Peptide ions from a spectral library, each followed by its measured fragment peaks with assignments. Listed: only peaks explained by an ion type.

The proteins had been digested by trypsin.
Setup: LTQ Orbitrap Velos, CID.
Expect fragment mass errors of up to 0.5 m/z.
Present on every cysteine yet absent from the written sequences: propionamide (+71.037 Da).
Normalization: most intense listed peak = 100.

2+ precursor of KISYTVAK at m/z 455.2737
225.09:6 <b2-NH3+>
242.10:4 <b2+>
418.25:12 <y4+>
419.22:2 <y4+ 13C>
445.92:51 <precursor-H2O++>
581.30:6 <y5+>
668.34:100 <y6+>
669.34:25 <y6+ 13C>
692.40:5 <b6+>
781.45:78 <y7+>
782.47:25 <y7+ 13C>
Certainty: 0.99

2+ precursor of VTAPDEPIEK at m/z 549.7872
183.04:9 <b2-H2O+>
201.03:6 <b2+>
254.10:22 <b3-H2O+>
414.30:29 <y7++>
449.80:85 <y8++>
484.24:4 <b5+>
486.36:5 <y4+>
487.26:1 <y4+ 13C>
500.33:8 <y9++>
540.61:38 <precursor-H2O++>
613.38:3 <b6+>
615.35:4 <y5+>
730.36:3 <y6+>
731.48:1 <y6+ 13C>
827.43:100 <y7+>
828.42:24 <y7+ 13C>
898.48:46 <y8+>
899.53:10 <y8+ 13C>
952.61:3 <b9+>
999.55:4 <y9+>
1000.70:1 <y9+ 13C>
Certainty: 0.99

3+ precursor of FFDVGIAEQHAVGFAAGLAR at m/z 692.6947
295.10:4 <b2+>
410.18:13 <b3+>
411.16:4 <b3+ 13C>
416.34:6 <y4+>
481.16:8 <a4+>
487.35:6 <y5+>
488.31:2 <y5+ 13C>
509.19:8 <b4+>
510.28:2 <b4+ 13C>
558.32:6 <y6+>
608.54:8 <b11++>
643.94:12 <y19+++>
657.97:19 <b12++>
664.04:14 <y13++>
679.37:8 <b6+>
680.39:3 <b6+ 13C>
705.51:3 <y7+>
756.07:14 <y15++>
762.45:28 <y8+>
763.46:10 <y8+ 13C>
784.64:97 <y16++>
795.64:10 <b15++>
831.20:11 <b16++>
834.16:23 <y17++>
891.68:100 <y18++>
Certainty: 0.99